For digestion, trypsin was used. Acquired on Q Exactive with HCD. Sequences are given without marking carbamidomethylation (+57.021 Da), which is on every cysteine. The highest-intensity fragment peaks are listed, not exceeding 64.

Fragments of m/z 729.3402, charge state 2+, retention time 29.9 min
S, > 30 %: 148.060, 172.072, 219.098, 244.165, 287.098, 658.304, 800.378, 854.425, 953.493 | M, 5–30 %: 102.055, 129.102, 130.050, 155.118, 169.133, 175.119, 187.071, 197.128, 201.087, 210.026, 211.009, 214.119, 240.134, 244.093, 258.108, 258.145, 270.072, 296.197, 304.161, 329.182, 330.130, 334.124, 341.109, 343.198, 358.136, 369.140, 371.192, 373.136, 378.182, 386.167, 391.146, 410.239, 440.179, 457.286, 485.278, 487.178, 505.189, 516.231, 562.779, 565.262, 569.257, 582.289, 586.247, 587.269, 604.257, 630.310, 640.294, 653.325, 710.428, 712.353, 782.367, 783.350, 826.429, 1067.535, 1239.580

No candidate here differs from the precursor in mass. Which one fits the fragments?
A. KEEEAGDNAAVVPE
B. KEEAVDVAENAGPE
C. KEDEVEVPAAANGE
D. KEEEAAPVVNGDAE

Candidate D.

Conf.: 0.99
Peaks accounted for:
  658.304 b6
  854.425 b8
  219.098 y2
  953.493 b9
  148.060 y1
  287.098 internal NGD
  800.378 y8
  172.072 internal NG
  358.136 internal NGDA
  582.289 internal PVVNGD
  505.189 y5
  640.294 b6-H2O
  604.257 y6
  587.269 b5
  386.167 internal VNGD
  378.182 b7²⁺
  296.197 internal PVV
  1239.580 b12
  201.087 y2-H2O
  244.093 internal GDA
  197.128 internal PV
  214.119 internal VN
  258.145 b2
  1067.535 b10
  373.136 y4-H2O
  630.310 a6
  410.239 internal PVVN
  169.133 internal PV-CO
  487.178 y5-H2O
  826.429 a8
  562.779 b11²⁺
  783.350 y8-NH3
  130.050 y1-H2O
  391.146 y4
  569.257 b5-H2O
  102.055 imm. E
  187.071 internal DA
  782.367 y8-H2O
  586.247 y6-H2O
  240.134 b2-H2O
  516.231 b4
  330.130 internal EEA
  334.124 y3